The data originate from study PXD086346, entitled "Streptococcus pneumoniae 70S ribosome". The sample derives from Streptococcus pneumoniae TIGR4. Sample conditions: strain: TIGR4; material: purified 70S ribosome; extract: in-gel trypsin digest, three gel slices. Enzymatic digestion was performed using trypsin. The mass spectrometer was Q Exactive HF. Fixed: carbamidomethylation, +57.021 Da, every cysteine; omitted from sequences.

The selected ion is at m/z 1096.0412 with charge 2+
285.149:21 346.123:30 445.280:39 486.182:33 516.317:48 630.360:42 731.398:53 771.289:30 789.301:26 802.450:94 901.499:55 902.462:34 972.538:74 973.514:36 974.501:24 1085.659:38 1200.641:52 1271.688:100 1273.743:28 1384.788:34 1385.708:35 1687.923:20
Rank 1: SGETEDSTIADIAVATNAGQIK
Conf.: 90%
Monoisotopic mass: 2190.0652 Da | Precursor error: +1.2 ppm | Protein: Enolase (eno, Q97QS2) | Measured neutral mass: 2190.068 Da | Residues the ladder does not order: S1-T8, D11-I12, G19-K22
Assignments:
346.123 → TED internal
445.280 → y(4)
486.182 → b(5)-H2O
516.317 → y(5)
630.360 → y(6)
731.398 → y(7)
789.301 → b(8)-H2O
802.450 → y(8)
901.499 → y(9)
972.538 → y(10)
1200.641 → y(12)
1271.688 → y(13)
1384.788 → y(14)